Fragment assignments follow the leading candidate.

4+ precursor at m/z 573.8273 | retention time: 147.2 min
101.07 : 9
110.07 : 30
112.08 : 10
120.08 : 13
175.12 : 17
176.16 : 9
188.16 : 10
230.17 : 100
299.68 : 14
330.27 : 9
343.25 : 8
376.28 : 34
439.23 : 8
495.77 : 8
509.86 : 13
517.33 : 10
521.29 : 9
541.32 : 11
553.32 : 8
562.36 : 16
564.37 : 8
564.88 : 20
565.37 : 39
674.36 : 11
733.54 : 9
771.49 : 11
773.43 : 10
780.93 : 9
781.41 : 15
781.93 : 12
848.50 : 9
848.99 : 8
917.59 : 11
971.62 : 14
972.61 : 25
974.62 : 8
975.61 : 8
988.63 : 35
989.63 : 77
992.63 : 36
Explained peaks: y1 +K[+229.1629] (376.28), y2 +W (562.36), y4(2+) +NK[+229.1629] (517.33), b1 +[+229.1629]-I (343.25), b4 +TDD (674.36), b3-H2O (541.32), Imm-Q (101.07), cleaved tag (230.17)
Assignment: [+229.1629]-ITDDQQESLNK[+229.1629]WK[+229.1629] [0.90]
Monoisotopic mass: 2291.2730 Da | Mass error: +3.1 ppm | Explained intensity: 28% | Cleavages seen: 5 of 12 | Protein: Lupus La protein homolog (Ssb, P32067) | Protein positions: 317-329 | Species: Mus musculus | Order not shown by the fragments: T2-D4, Q5-L9, N10-K11

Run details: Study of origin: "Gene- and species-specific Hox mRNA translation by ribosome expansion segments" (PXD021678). The sample comes from Mus musculus. Sample details: strain: C3H/10T1/2; material: cell lysate; extract: 4xS1m aptamer RNA pulldown, RNase A eluate. Enzyme used for proteolysis: trypsin. How were the spectra acquired? On LTQ Orbitrap Elite, using HCD.